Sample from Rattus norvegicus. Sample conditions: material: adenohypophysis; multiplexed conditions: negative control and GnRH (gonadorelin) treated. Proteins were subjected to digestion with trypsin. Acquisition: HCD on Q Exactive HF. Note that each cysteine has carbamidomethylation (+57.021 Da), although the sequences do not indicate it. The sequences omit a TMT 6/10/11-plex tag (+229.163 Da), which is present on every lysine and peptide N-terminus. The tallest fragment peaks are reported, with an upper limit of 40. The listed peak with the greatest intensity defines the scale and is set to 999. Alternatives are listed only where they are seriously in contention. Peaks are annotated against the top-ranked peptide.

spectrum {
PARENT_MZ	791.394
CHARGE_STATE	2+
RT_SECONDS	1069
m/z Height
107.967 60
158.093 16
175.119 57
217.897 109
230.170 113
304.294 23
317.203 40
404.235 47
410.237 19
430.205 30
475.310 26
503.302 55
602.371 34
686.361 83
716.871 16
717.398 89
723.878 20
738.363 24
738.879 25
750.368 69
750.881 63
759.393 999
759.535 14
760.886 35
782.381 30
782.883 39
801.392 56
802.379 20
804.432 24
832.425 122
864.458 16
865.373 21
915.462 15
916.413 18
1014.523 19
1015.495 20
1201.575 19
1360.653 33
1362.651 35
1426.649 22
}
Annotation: 175.119 (y_1+) | 317.203 (b_1+) | 404.235 (b_2+) | 503.302 (b_3+) | 602.371 (b_4+) | 717.398 (b_5+) | 832.425 (b_6+) | 158.093 (y_1-NH3+) | 686.361 (y_6-CH4SO+) | 916.413 (y_8-CH4SO+) | 1201.575 (y_11-CH4SO+) | 915.462 (b_7-CH4SO+) | 475.310 (a_3+) | 804.432 (a_6+) | 759.393 (parent-CH4SO++) | 782.381 (parent-H2O++) | 782.883 (parent-NH3++) | 230.170 (intact tag)
Peptide call: SSVVDDM(+15.99)VQSNR
How sure: very strong, 99%
Theoretical neutral mass: 1580.7667 Da | Cleavages seen: 7 of 11